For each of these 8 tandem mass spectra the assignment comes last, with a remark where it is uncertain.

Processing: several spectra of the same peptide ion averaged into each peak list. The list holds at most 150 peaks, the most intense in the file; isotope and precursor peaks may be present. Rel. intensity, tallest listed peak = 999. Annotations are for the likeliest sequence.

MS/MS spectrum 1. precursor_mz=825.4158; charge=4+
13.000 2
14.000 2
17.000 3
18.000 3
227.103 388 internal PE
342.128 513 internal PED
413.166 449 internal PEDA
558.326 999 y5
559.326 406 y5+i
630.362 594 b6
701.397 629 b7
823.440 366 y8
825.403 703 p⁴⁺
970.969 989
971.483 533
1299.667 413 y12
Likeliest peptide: AGKPYLALNC[+57.0215]ASIPEDAVESELFGHAPEGKK
P(correct): 0.60
Alternatives: other, probability 0.40

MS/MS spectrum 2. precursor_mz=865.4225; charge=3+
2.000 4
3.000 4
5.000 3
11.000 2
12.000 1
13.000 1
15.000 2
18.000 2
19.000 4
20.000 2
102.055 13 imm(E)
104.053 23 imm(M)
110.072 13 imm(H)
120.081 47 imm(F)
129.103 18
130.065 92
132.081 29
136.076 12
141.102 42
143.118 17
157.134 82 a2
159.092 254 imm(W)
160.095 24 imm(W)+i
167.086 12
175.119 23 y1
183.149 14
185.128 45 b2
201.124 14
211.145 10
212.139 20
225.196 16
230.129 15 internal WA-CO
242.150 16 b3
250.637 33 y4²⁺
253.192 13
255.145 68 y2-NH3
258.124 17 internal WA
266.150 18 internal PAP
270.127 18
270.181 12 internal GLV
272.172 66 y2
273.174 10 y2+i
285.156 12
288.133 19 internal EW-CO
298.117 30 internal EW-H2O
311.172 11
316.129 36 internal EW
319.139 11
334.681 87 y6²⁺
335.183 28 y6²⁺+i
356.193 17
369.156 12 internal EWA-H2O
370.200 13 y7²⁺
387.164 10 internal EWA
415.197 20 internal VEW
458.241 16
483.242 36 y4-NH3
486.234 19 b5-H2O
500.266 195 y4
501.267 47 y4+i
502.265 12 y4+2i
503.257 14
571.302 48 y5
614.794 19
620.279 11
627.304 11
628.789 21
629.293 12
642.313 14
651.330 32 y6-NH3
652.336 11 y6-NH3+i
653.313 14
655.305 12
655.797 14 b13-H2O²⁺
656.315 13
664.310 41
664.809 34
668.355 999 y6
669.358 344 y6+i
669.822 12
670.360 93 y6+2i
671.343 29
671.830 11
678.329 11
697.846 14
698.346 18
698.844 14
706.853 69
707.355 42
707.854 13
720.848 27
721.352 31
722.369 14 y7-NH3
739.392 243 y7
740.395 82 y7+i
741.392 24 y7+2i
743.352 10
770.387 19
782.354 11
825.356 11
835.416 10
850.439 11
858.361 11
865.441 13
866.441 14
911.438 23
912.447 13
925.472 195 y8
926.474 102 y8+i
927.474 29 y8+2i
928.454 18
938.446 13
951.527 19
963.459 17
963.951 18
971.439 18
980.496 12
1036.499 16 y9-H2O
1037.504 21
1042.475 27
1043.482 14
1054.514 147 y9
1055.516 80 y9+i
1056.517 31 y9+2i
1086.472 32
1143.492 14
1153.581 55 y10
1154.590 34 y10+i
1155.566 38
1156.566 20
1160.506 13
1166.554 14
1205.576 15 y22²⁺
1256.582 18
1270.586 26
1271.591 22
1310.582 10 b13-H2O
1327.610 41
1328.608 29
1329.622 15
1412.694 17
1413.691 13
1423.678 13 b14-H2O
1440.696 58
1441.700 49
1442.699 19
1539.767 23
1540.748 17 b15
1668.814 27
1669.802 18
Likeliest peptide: ALGN[+0.9840]FGVDHMLDGLVEWAPAPMPR
P(correct): 0.90

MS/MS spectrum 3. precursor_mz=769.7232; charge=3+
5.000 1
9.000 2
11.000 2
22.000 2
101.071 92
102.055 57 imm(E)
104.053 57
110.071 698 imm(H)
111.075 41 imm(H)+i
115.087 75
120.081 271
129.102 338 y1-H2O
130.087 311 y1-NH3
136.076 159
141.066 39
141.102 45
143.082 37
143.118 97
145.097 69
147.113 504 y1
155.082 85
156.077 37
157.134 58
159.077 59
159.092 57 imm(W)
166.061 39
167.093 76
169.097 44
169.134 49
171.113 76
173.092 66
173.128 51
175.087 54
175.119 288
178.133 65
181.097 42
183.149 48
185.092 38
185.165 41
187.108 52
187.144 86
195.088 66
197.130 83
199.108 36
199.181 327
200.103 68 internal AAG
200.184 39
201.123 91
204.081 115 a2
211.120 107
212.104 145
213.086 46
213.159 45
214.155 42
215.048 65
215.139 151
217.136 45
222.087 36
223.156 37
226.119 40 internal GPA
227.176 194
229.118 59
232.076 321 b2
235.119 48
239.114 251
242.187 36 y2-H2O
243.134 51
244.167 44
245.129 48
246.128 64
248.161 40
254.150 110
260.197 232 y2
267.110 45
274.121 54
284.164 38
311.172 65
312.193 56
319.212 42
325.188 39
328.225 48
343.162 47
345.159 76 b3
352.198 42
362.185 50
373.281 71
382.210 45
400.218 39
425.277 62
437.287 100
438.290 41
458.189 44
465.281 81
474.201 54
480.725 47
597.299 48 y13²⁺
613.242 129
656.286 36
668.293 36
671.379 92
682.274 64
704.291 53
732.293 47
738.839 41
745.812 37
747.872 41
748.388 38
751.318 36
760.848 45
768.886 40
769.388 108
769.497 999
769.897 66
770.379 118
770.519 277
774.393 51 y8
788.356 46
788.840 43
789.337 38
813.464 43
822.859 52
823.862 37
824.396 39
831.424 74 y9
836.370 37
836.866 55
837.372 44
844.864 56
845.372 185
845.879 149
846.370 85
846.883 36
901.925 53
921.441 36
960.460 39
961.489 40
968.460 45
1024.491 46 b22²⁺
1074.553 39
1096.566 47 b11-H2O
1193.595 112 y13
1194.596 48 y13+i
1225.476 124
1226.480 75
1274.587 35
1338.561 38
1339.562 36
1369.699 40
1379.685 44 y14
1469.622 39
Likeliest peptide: AC[+57.0215]IAAGIASLWGPAHGGAN[+0.9840]EAALK
P(correct): 0.90

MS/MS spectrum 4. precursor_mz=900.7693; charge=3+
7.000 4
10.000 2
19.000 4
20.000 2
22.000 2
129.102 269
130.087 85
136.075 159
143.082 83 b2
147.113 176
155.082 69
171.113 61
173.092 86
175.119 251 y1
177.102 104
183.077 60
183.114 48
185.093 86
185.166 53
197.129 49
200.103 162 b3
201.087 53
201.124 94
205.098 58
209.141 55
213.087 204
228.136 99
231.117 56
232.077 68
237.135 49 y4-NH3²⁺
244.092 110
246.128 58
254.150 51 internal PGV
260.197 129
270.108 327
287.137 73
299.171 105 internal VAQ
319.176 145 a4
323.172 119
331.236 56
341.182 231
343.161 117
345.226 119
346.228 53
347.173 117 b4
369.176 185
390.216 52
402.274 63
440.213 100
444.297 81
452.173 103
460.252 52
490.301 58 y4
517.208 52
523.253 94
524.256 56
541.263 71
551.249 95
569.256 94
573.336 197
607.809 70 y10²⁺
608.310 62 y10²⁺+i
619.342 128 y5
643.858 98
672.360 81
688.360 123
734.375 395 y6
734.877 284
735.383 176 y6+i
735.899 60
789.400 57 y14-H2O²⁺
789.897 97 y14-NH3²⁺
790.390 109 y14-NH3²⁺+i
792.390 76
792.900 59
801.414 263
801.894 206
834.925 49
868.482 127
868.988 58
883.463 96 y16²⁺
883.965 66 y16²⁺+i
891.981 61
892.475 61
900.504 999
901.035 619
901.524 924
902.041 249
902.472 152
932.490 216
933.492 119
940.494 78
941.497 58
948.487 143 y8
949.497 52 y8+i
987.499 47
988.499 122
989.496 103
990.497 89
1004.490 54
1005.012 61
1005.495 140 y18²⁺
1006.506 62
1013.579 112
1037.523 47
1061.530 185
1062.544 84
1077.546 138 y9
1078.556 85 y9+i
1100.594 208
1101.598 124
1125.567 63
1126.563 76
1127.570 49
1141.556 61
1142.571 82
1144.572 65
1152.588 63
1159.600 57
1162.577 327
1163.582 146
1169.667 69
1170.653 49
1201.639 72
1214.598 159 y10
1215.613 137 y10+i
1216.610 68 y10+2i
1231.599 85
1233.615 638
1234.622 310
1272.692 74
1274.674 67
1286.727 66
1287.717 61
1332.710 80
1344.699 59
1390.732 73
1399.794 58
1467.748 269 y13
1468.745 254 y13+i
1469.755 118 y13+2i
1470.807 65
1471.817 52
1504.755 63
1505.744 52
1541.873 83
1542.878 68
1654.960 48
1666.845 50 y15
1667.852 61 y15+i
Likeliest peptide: AAGFAC[+57.0215]LN[+0.9840]EVAQPGVHETLDELTTR
P(correct): 0.99

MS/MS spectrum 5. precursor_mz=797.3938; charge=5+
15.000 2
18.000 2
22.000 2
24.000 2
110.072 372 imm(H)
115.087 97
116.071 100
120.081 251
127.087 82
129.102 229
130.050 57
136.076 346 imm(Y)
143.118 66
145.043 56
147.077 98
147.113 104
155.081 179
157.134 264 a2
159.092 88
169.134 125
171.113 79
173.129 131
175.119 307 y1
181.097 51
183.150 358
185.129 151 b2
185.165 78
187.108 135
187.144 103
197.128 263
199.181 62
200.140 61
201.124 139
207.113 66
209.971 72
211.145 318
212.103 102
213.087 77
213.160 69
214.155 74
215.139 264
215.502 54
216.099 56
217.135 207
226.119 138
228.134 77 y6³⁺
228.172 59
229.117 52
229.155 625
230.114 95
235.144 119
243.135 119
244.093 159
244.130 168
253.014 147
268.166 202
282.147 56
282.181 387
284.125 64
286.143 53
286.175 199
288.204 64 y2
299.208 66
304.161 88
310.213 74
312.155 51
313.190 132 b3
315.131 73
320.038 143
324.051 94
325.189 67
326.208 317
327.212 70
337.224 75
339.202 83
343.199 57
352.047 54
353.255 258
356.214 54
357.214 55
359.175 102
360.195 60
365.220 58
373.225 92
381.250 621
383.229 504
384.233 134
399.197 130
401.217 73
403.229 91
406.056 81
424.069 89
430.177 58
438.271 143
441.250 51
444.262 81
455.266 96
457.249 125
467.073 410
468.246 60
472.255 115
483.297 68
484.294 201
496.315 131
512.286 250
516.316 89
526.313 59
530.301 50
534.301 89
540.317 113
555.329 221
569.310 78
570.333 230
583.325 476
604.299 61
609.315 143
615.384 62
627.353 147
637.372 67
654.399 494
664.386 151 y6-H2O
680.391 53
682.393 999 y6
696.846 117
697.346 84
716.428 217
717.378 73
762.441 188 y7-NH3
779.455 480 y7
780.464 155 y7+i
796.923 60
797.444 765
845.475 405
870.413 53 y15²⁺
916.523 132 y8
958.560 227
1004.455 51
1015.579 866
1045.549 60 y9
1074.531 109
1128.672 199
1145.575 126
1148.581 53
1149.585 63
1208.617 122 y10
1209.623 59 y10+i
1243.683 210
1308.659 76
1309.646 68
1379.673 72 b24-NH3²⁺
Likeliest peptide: ALQLIEMLN[+0.9840]EHHIHGLMYVDDAMVYEHPTGHVIR
P(correct): 0.60
Alternatives: other, probability 0.40

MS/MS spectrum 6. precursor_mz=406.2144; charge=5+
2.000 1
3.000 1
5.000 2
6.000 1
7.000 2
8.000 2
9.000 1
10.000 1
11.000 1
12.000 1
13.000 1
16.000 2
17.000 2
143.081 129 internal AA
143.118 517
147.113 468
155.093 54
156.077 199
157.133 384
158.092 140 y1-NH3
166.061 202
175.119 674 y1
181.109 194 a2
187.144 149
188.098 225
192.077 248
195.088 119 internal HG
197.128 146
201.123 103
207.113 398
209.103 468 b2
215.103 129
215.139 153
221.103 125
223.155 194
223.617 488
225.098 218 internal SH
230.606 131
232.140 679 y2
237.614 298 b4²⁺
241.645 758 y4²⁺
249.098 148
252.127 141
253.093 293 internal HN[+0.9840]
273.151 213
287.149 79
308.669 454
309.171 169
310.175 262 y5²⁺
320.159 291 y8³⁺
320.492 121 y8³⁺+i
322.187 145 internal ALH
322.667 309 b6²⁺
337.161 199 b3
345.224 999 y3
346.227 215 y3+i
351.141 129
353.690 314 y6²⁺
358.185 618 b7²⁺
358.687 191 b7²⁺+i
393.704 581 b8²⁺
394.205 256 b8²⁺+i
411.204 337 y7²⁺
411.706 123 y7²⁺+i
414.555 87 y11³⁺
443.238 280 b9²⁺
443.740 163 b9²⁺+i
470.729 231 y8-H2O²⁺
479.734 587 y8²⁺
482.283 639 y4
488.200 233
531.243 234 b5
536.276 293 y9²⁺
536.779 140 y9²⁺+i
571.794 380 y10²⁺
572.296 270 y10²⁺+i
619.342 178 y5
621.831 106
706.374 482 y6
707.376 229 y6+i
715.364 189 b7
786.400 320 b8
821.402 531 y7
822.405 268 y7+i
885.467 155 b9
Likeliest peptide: AHQHGIAAVALHN[+0.9840]SHHIGR
P(correct): 0.99

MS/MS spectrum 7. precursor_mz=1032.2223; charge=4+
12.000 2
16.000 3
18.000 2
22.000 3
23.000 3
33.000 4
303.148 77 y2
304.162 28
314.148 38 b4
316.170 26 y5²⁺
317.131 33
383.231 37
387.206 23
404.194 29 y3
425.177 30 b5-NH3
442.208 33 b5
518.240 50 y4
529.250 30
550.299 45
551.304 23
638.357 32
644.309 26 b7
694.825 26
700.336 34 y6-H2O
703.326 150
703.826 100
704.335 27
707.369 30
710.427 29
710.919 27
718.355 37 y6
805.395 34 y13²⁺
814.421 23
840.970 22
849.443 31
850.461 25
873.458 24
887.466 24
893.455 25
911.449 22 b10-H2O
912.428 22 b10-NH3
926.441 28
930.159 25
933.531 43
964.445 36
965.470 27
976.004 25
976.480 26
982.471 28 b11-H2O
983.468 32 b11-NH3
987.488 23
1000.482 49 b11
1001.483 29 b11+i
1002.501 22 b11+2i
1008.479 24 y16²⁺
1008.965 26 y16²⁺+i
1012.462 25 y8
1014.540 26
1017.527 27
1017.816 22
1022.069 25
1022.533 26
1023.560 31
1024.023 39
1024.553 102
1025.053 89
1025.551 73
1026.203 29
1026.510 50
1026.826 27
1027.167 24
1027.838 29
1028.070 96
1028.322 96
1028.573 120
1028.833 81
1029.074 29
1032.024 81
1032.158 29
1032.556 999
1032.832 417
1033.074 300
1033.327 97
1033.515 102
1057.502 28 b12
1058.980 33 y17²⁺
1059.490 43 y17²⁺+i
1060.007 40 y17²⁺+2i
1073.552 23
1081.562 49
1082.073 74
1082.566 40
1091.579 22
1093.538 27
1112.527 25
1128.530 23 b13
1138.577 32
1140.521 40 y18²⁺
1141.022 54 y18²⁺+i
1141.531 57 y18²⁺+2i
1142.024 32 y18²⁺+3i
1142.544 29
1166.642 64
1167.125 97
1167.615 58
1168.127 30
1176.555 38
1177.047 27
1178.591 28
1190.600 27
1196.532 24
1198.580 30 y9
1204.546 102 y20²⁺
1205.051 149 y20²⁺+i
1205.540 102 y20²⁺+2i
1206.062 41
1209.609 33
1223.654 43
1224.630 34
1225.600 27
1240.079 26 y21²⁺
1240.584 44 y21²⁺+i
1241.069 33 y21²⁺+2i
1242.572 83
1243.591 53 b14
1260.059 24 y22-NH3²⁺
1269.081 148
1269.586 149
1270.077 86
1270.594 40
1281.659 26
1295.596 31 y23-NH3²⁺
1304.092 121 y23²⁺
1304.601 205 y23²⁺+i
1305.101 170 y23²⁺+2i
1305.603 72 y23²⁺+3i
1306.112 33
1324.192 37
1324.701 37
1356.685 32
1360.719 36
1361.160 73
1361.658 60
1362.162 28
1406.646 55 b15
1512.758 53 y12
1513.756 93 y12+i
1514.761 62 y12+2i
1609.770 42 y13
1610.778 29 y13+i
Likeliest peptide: AGNAQTTGDLAGAN[+0.9840]YIAGAGAYTYNEPGRTWYMSINTHF
P(correct): 0.90
Alternatives: AGNAQTTGDLAGANYIAGAGAYTYN[+0.9840]EPGRTWYMSINTHF, probability 0.05

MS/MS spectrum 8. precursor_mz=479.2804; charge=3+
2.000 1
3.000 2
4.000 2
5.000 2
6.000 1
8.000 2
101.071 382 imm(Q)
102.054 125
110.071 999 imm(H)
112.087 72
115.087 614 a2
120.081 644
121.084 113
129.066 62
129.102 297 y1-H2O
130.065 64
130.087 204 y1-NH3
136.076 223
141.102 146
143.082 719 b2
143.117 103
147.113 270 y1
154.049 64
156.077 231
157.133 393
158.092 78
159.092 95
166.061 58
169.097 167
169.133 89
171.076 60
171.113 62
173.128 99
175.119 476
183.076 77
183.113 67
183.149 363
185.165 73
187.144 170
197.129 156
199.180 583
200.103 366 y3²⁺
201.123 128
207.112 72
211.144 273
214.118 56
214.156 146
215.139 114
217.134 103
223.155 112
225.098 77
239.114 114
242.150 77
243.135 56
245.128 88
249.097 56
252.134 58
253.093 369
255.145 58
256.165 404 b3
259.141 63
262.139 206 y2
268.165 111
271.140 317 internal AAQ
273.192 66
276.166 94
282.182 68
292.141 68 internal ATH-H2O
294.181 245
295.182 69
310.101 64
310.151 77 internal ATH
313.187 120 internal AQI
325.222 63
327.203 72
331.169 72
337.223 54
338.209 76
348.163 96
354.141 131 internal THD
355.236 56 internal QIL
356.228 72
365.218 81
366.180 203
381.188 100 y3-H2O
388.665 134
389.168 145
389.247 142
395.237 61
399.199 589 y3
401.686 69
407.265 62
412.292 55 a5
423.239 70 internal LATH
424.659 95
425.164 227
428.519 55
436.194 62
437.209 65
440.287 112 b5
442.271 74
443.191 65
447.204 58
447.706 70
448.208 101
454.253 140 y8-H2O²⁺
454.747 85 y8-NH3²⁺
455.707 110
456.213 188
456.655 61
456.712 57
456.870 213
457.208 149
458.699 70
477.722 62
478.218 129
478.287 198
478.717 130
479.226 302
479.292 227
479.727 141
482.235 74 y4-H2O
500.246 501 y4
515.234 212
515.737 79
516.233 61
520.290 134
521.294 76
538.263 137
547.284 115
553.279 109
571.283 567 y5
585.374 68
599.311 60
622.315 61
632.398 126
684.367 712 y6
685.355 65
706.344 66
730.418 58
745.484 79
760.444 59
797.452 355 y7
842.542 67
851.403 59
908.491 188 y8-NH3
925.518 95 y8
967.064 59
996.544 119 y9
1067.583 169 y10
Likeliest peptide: AALLAAQILATHDK
P(correct): 0.99

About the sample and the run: The sample was obtained from Escherichia coli. These are HCD spectra.